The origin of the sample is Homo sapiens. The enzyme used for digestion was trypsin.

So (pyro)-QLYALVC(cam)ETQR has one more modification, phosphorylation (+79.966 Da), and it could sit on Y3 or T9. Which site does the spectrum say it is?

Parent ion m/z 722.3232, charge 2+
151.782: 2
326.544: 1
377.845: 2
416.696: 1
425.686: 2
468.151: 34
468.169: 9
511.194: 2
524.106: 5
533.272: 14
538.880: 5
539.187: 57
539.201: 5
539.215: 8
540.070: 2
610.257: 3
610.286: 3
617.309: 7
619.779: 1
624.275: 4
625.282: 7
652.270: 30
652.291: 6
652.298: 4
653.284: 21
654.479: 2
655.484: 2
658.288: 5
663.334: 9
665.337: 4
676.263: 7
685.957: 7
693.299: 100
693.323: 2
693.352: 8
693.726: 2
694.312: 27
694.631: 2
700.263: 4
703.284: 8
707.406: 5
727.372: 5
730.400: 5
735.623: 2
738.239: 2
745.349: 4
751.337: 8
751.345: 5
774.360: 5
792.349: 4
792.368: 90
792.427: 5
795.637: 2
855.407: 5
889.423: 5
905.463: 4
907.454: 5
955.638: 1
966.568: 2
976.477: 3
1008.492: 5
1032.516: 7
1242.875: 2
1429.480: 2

The site of modification is Y3; the peptide is (pyro)-QLY(ph)ALVC(cam)ETQR. Looking at b4 at 539.187, y5 at 693.299 and y6 at 792.368, the match is with Y3, not with T9.

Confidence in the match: 0.99
Annotation: 533.272 [y4], 693.299 [y5], 792.368 [y6], 905.463 [y7], 976.477 [y8], 610.257 [y9²⁺], 468.151 [b3], 539.187 [b4], 652.270 [b5], 751.345 [b6], 676.263 [y5-NH3], 774.360 [y6-H2O], 658.288 [y10-NH3²⁺], 511.194 [a4], 624.275 [a5]